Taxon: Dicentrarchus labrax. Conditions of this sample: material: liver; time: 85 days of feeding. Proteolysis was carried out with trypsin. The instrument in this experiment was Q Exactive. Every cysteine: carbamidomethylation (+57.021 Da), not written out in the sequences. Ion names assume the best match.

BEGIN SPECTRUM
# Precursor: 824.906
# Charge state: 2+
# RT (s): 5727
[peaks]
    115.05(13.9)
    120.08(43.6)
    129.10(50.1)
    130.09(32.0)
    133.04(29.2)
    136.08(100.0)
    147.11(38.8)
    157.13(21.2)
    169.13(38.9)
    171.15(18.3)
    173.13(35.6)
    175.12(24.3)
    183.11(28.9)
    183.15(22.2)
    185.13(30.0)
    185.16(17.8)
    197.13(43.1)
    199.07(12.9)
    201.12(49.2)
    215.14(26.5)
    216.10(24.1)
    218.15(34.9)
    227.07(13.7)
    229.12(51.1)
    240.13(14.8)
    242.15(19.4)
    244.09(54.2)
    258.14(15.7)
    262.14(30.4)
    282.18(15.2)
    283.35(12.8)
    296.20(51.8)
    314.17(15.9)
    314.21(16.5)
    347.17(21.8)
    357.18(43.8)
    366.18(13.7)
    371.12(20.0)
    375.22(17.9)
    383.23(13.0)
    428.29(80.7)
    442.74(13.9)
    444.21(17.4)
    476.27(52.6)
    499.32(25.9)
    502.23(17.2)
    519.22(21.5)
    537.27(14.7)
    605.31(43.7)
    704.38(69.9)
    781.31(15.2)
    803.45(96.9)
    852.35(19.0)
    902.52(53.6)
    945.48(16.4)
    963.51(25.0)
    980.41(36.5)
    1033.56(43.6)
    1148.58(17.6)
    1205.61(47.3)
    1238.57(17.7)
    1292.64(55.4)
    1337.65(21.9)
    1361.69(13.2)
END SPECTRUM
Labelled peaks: 147.11 (y(1)+ +K) | 262.14 (y(2)+ +D) | 375.22 (y(3)+ +L) | 476.27 (y(4)+ +T) | 605.31 (y(5)+ +E) | 704.38 (y(6)+ +V) | 803.45 (y(7)+ +V) | 902.52 (y(8)+ +V) | 1033.56 (y(9)+ +M) | 1148.58 (y(10)+ +D) | 1205.61 (y(11)+ +G) | 1292.64 (y(12)+ +S) | 229.12 (b(2)+ +ID) | 357.18 (b(3)+ +Q) | 444.21 (b(4)+ +S) | 129.10 (y(1)-H2O+) | 130.09 (y(1)-NH3+) | 201.12 (a(2)+)
ID: IDQSGDMVVVETLDK [0.99]
Mods: none
Calculated mass: 1647.8026 Da
Explained intensity: 40%
Cleavages seen: 13 of 14
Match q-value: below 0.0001
From protein: Amine oxidase (mao, A0A8C4HZF0)
Measured neutral mass: 1647.797 Da
Stretches of unproven order: I1-D2